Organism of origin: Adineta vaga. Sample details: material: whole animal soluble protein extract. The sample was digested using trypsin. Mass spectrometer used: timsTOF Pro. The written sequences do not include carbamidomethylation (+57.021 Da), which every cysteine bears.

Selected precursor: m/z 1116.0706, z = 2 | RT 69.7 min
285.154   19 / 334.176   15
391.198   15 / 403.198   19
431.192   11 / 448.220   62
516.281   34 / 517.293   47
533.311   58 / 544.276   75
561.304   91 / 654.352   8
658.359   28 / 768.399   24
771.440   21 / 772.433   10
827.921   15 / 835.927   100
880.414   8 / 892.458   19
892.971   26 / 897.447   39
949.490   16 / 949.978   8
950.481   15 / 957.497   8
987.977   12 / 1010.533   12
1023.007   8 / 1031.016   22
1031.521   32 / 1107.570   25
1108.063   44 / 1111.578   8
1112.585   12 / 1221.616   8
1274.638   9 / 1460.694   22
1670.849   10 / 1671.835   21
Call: GLYNLPLGEYTIENHGAELK [99%]
Formula: C101H155N25O32; Monoisotopic mass: 2230.1270 Da; Intensity explained: 81%; Bond coverage: 13 of 19; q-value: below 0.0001; From protein: Uncharacterized protein (EDS130_LOCUS24580, A0A814V8F8); Measured neutral mass: 2230.127 Da; Stretches of unproven order: G1-L2, G8-E9, G16-K20
Peaks accounted for: [(517.293, "y5"), (654.352, "y6"), (768.399, "y7"), (897.447, "y8"), (1010.533, "y9"), (1111.578, "y10"), (1274.638, "y11"), (1460.694, "y13"), (1670.849, "y15"), (835.927, "y15++"), (892.458, "y16++"), (949.490, "y17++"), (1031.016, "y18++"), (334.176, "b3"), (448.220, "b4"), (561.304, "b5"), (658.359, "b6"), (771.440, "b7"), (957.497, "b9"), (1221.616, "b11"), (880.414, "y8-NH3"), (431.192, "b4-NH3"), (544.276, "b5-NH3"), (533.311, "a5"), (1107.570, "p-NH3++"), (391.198, "int. LYN"), (1031.521, "y18++ 13C"), (1108.063, "p-NH3++ 13C")]